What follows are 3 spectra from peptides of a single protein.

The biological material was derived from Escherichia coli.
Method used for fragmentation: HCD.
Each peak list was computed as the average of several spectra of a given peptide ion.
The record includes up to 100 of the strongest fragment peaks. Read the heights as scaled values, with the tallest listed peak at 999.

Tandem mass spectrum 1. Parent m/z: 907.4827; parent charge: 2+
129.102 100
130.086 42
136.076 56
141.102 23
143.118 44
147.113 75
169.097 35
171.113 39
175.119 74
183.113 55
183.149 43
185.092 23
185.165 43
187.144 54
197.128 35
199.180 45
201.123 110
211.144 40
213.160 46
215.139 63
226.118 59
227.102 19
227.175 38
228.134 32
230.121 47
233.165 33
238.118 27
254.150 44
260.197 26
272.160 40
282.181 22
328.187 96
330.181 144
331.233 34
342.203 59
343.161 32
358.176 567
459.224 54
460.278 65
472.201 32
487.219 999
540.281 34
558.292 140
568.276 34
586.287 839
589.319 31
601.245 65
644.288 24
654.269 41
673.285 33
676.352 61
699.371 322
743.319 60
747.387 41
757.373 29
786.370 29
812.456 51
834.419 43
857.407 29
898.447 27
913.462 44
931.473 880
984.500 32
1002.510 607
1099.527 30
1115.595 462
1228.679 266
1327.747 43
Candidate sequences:
  Q[-17.0265]FVEVIIAPSASEEALK	confident
Fragment matches:
129.10	y1-H2O
130.09	y1-NH3
141.10	AP-CO internal
147.11	y1
169.10	AP internal
185.09	PS internal
185.17	VI-CO internal
199.18	II-CO internal
213.16	VI internal
227.18	II internal
260.20	y2
282.18	IAP internal
328.19	VEV internal
330.18	a3
331.23	y3
342.20	EVI internal
343.16	PSAS internal
358.18	b3
459.22	a4
460.28	y4
472.20	PSASE internal
487.22	b4
558.29	a5
568.28	b5-H2O
586.29	b5
589.32	y5
601.25	PSASEE internal
676.35	y6
699.37	b6
747.39	y7
812.46	b7
834.42	y8
913.46	y9-H2O
931.47	y9
984.50	y10-H2O
1002.51	y10
1115.60	y11
1228.68	y12
1327.75	y13

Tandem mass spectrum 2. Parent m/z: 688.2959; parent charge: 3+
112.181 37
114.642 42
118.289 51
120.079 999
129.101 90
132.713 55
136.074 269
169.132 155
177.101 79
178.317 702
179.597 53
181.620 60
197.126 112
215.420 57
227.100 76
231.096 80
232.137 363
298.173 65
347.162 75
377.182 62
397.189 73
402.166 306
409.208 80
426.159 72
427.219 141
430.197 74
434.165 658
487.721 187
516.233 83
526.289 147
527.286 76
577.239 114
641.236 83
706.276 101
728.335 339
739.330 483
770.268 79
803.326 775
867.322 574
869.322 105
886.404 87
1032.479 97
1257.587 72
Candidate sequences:
  PVTEVSDYTGFPEM[+15.9949]M[+15.9949]DGR	confident
Fragment matches:
120.08	imm F
136.07	imm Y
169.13	a2
197.13	b2
227.10	PE internal
231.10	TE internal
232.14	y2
298.17	b3
347.16	y3
402.17	y7-CH4SO(2+)
409.21	b4-H2O
427.22	b4
430.20	y4-CH4SO
434.17	y7(2+)
526.29	b5
527.29	b5+i
577.24	y5-CH4SO
641.24	y5
706.28	y6-CH4SO
728.34	b7
770.27	y6
803.33	y7-CH4SO
867.32	y7

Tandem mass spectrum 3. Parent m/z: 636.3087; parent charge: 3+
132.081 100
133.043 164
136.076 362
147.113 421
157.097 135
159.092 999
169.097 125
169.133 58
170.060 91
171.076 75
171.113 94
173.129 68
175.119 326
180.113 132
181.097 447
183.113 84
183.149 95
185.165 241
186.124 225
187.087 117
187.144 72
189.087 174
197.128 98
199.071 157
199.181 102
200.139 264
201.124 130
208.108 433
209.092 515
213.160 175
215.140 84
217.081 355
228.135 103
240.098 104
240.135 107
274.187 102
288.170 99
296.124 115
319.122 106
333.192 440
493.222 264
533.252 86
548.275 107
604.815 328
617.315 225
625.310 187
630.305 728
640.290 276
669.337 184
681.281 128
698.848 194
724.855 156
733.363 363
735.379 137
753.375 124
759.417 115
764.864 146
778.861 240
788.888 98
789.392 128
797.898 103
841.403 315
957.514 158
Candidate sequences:
  QPSEQELRDALFC[+57.0215]WK	confident
Fragment matches:
133.04	imm C(cam)
147.11	y1
159.09	imm W
189.09	SE-CO internal
199.07	SE-H2O internal
208.11	b2-H2O
209.09	b2-NH3
217.08	SE internal
296.12	b3-NH3
333.19	y2
493.22	y3
533.25	b9-H2O(2+)
548.28	y8(2+)
604.82	y9(2+)
625.31	b11-H2O(2+)
630.31	precursor-H2O(3+)
640.29	y4
669.34	y10(2+)
681.28	b6-H2O
698.85	b12-H2O(2+)
724.86	y11-NH3(2+)
733.36	y11(2+)
753.38	y5
778.86	b13-H2O(2+)
788.89	y12-H2O(2+)
789.39	y12-H2O(2+)+i
841.40	y13(2+)

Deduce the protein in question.
Bifunctional purine biosynthesis protein PurH (purH, P15639).

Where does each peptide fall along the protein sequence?
PVTEVSDYTGFPEMMDGR (50-67), QFVEVIIAPSASEEALK (338-354), QPSEQELRDALFCWK (408-422).

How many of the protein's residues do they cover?
They account for 50 of the protein's 529 residues (9%).